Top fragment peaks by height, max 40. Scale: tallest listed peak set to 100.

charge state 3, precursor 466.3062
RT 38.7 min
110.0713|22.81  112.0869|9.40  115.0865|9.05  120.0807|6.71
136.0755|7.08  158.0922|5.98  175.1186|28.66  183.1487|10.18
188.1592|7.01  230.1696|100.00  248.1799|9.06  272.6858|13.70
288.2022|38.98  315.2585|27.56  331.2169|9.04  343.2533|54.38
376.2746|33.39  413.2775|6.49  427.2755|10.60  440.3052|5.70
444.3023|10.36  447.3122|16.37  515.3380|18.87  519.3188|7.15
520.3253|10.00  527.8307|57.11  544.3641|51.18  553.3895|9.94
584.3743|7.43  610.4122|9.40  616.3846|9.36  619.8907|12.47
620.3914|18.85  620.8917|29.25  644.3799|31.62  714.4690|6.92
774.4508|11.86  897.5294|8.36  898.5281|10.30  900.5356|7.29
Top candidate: (tmt)-LPLGSRPAK(tmt)
Confidence: 99%
Precursor error: +0.0 ppm
Intensity explained: 53%
Bond coverage: 7 of 8
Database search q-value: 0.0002
Observed mass: 1395.897 Da
Stretches of unproven order: S5-R6
Fragment matches:
110.0713|22.81(?)  112.0869|9.40(imm(R-NH3))  115.0865|9.05(?)  120.0807|6.71(?)
136.0755|7.08(?)  158.0922|5.98(?)  175.1186|28.66(?)  183.1487|10.18(?)
188.1592|7.01(?)  230.1696|100.00(whole tag)  248.1799|9.06(?)  272.6858|13.70(y3++)
288.2022|38.98(?)  315.2585|27.56(a1)  331.2169|9.04(?)  343.2533|54.38(b1)
376.2746|33.39(y1)  413.2775|6.49(?)  427.2755|10.60(b6++)  440.3052|5.70(b2)
444.3023|10.36(?)  447.3122|16.37(y2)  515.3380|18.87(?)  519.3188|7.15(y8-NH3++)
520.3253|10.00(?)  527.8307|57.11(y8++)  544.3641|51.18(y3)  553.3895|9.94(b3)
584.3743|7.43(?)  610.4122|9.40(b4)  616.3846|9.36(?)  619.8907|12.47(?)
620.3914|18.85(?)  620.8917|29.25(?)  644.3799|31.62(?)  714.4690|6.92(?)
774.4508|11.86(?)  897.5294|8.36(?)  898.5281|10.30(?)  900.5356|7.29(?)

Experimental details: Digestion was done with trypsin.